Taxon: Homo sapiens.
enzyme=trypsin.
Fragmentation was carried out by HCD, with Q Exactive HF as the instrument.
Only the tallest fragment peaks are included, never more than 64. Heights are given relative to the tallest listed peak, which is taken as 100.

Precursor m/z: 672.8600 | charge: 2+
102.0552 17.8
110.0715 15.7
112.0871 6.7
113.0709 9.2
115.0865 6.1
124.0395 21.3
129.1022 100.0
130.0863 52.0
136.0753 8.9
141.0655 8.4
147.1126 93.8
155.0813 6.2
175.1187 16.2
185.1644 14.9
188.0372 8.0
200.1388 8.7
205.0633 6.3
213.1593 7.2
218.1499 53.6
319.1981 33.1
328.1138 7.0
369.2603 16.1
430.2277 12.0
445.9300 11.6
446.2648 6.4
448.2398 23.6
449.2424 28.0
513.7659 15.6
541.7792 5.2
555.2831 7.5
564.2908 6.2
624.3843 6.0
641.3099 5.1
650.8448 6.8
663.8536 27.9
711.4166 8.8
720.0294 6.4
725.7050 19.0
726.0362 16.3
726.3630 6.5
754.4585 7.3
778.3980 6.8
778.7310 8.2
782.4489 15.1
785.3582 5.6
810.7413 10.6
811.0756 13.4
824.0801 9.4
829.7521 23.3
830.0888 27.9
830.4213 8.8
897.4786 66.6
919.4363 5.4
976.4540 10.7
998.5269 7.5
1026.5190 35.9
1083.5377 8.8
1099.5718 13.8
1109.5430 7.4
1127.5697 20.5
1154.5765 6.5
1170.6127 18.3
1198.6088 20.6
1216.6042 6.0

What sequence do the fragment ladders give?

In neutral form, the 2+ precursor at m/z 672.8600 has a mass of 1343.705 Da.

The y ions, taken from the C-terminus, build up from water plus a proton (19.018):
y1 147.1126: +128.0948 = K
y2 218.1499: +71.0373 = A
y3 319.1981: +101.0482 = T
y4 448.2398: +129.0417 = E
y ion 919.4363: +471.1965 = residues left unassigned
y ion 976.4540: +57.0177 = G
Taking the last y ion from MH+ leaves 368.26 = residues left unassigned

b series, read from the N-terminus, starting from a proton (1.007):
b2 213.1593: +212.1520 = possibly L/I + V (order not shown)
b3 369.2603: +156.1010 = R
b ion 624.3843: +255.1240 = residues left unassigned
b ion 711.4166: +87.0323 = S
b ion 782.4489: +71.0323 = A
b ion 897.4786: +115.0297 = D
b ion 1026.5190: +129.0404 = E
b ion 1127.5697: +101.0507 = T
b ion 1198.6088: +71.0391 = A
Spacing between the final b ion and MH+ minus water: 128.09 = K

The complement of y 919.4363 lies 198.10 from b 624.3843: possibly P + T (order not shown)

Result: [212.1520 Da]RG[198.10 Da]SADETAK, incomplete where a mass is shown.

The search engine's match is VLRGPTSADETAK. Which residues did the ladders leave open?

VL accounts for the 212.1520 gap (calc. 212.152).
PT accounts for the 198.10 gap (calc. 198.100).
Whole peptide: calculated 1343.704 Da, measured 1343.705.

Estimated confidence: very high, 99%
Fragment annotation: y1 = 147.1126, y2 = 218.1499, y3 = 319.1981, y4 = 448.2398, y9 = 919.4363, y10 = 976.4540, b2 = 213.1593, b3 = 369.2603, b6 = 624.3843, b7 = 711.4166, b8 = 782.4489, b9 = 897.4786, b9²⁺ = 449.2424, b10 = 1026.5190, b10²⁺ = 513.7659, b11 = 1127.5697, b11²⁺ = 564.2908, b12 = 1198.6088, y1-H2O = 129.1022, y1-NH3 = 130.0863, y2-H2O = 200.1388, y4-H2O = 430.2277, b11-H2O²⁺ = 555.2831, a2 = 185.1644, a8 = 754.4585, a10 = 998.5269, a11 = 1099.5718, a12 = 1170.6127, parent-H2O²⁺ = 663.8536, internal GP = 155.0813, E immonium = 102.0552, R-NH3 immonium = 112.0871